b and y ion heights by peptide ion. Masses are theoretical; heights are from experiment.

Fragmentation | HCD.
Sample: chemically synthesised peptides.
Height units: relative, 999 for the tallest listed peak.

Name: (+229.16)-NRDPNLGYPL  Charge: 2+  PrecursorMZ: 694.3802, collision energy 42
132.102 <10> y1
229.155 <999> y2
344.213 <40> b1
392.218 <20> y3
413.722 <200> b5^2
470.264 <90> b6^2
498.775 <380> b7^2
500.314 <70> b2
580.307 <60> b8^2
615.341 <200> b3
712.394 <10> b4
826.437 <70> b5
939.521 <20> b6
996.542 <170> b7
1159.606 <30> b8

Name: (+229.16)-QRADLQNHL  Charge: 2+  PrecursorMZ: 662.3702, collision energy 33
269.161 <330> y2
350.701 <60> b4^2
358.229 <30> b1
383.204 <80> y3
471.272 <60> b6^2
528.293 <350> b7^2
596.823 <999> b8^2
624.346 <210> y5
700.394 <380> b4
813.478 <60> b5
941.537 <140> b6
1055.579 <320> b7

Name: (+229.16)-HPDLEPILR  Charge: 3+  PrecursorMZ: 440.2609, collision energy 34
175.119 <220> y1
184.118 <50> b1^2
232.645 <20> b2^2
249.674 <130> y4^2
288.203 <100> y2
290.158 <999> b3^2
346.700 <100> b4^2
367.229 <849> b1
401.287 <110> y3
411.221 <80> b5^2
459.748 <20> b6^2
476.777 <80> y8^2
498.340 <939> y4
579.309 <290> b3
627.382 <180> y5
692.393 <50> b4
740.466 <150> y6
821.435 <20> b5
855.493 <120> y7
952.546 <10> y8

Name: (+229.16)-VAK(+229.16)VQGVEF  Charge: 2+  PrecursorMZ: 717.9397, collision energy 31
166.086 <10> y1
295.129 <20> y2
329.239 <170> b1
400.276 <60> b2
428.805 <140> b4^2
492.834 <420> b5^2
521.345 <390> b6^2
570.879 <719> b7^2
579.277 <20> y5
635.400 <999> b8^2
757.534 <60> b3
856.602 <40> b4
984.661 <40> b5
1035.604 <40> y7
1041.682 <20> b6
1106.641 <100> y8
1140.750 <20> b7

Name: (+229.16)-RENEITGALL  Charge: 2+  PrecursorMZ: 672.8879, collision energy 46
132.102 <193> y1
245.186 <263> y2
386.271 <193> b1
436.245 <403> b5^2
486.769 <508> b6^2
515.280 <982> b7^2
550.799 <175> b8^2
629.357 <298> b3
758.399 <999> b4
871.484 <175> b5
972.531 <123> b6
1029.553 <877> b7
1100.590 <140> b8

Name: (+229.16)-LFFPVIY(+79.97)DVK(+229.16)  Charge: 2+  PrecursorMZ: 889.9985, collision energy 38
343.254 <999> b1
376.276 <659> y1
473.746 <20> y5^2
475.344 <699> y2
490.323 <989> b2
571.807 <40> y7^2
590.371 <120> y3
637.391 <539> b3
734.444 <40> b4
833.401 <70> y4
833.512 <80> b5
946.485 <60> y5
946.596 <20> b6
1045.553 <30> y6
1142.606 <230> y7
1189.626 <10> b7
1289.674 <50> y8
1304.653 <50> b8
1436.743 <40> y9

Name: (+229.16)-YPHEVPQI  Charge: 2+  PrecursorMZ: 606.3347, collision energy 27
260.160 <30> y2
357.213 <999> y3
378.698 <150> b4^2
393.234 <70> b1
428.232 <180> b5^2
456.282 <40> y4
476.758 <40> b6^2
540.787 <170> b7^2
627.345 <40> b3
756.388 <210> b4
855.456 <769> b5

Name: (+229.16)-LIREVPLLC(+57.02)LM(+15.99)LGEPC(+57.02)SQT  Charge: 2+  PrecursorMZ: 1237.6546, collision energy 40
120.066 <40> y1
248.124 <120> y2
335.156 <80> y3
343.254 <440> b1
456.338 <270> b2
495.187 <140> y4
592.240 <949> y5
612.439 <310> b3
662.405 <999> b9^2
718.947 <519> b10^2
741.482 <599> b4
792.464 <170> b11^2
840.550 <330> b5
937.603 <80> b6
1050.687 <340> b7
1163.771 <390> b8
1323.802 <160> b9
1436.886 <100> b10